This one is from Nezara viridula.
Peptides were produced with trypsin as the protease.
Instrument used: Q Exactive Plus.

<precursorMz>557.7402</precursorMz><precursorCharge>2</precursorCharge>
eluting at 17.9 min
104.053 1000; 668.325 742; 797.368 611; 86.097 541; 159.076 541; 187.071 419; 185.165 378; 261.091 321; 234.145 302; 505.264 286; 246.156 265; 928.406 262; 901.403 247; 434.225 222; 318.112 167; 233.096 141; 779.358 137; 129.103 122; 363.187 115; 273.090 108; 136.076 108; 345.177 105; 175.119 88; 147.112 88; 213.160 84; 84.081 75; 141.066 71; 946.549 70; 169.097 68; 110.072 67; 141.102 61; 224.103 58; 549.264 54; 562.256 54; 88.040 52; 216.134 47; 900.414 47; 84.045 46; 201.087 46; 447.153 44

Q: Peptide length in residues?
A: Number of residues: 10.

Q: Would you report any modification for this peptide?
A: No.

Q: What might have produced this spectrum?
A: DAMEYAAESK 99%

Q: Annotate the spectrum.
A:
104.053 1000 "imm. M"; 668.325 742 "y6"; 797.368 611 "y7"; 86.097 541 "unknown"; 159.076 541 "a2"; 187.071 419 "b2"; 185.165 378 "unknown"; 261.091 321 "int(ME)"; 234.145 302 "y2"; 505.264 286 "y5"; 246.156 265 "unknown"; 928.406 262 "y8"; 901.403 247 "unknown"; 434.225 222 "y4"; 318.112 167 "b3"; 233.096 141 "int(ME-CO)"; 779.358 137 "y7-H2O"; 129.103 122 "y1-H2O"; 363.187 115 "y3"; 273.090 108 "unknown"; 136.076 108 "imm. Y"; 345.177 105 "y3-H2O"; 175.119 88 "unknown"; 147.112 88 "y1"; 213.160 84 "unknown"; 84.081 75 "imm. K-NH3"; 141.066 71 "unknown"; 946.549 70 "unknown"; 169.097 68 "unknown"; 110.072 67 "unknown"; 141.102 61 "unknown"; 224.103 58 "unknown"; 549.264 54 "unknown"; 562.256 54 "unknown"; 88.040 52 "a1"; 216.134 47 "y2-H2O"; 900.414 47 "unknown"; 84.045 46 "imm. E-H2O"; 201.087 46 "int(AE)"; 447.153 44 "b4"

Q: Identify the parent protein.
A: Clathrin heavy chain (NEZAVI_LOCUS4860, A0A9P0EG13), residues 1545 to 1554.